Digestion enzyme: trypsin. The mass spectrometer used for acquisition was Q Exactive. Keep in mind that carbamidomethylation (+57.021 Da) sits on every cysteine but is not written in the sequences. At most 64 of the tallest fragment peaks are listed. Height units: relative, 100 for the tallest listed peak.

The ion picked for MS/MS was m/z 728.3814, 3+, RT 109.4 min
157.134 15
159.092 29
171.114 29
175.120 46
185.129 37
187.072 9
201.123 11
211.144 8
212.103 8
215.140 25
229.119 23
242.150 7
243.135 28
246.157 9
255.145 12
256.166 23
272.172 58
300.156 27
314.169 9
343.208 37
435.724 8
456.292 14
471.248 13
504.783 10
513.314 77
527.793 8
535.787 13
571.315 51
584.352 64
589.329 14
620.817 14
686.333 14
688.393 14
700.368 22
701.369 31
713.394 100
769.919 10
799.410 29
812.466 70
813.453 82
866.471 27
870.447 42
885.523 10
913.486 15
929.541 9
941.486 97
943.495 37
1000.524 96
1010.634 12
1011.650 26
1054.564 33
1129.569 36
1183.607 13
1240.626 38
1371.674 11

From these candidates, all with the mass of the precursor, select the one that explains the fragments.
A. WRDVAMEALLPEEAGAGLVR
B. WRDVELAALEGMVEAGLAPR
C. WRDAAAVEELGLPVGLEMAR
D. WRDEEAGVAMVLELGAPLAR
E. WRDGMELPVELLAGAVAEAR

B

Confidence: confident, 99%
Fragment ions: LA-CO internal at 157.134; imm W at 159.092; GL internal at 171.114; y1 at 175.120; LA internal at 185.129; EG internal at 187.072; VE-CO internal at 201.123; EL-CO internal at 215.140; VE internal at 229.119; AGL internal at 242.150; EL internal at 243.135; y2-NH3 at 255.145; LAA internal at 256.166; y2 at 272.172; LEG internal at 300.156; ELA internal at 314.169; y3 at 343.208; b7^2+ at 435.724; y4 at 456.292; b8^2+ at 471.248; y5 at 513.314; b9^2+ at 527.793; y6 at 584.352; b11^2+ at 620.817; b5 at 686.333; y7 at 713.394; b6 at 799.410; y8 at 812.466; b7 at 870.447; a8 at 913.486; b8 at 941.486; y9 at 943.495; y10 at 1000.524; b9 at 1054.564; y11 at 1129.569; b10 at 1183.607; b11 at 1240.626; b12 at 1371.674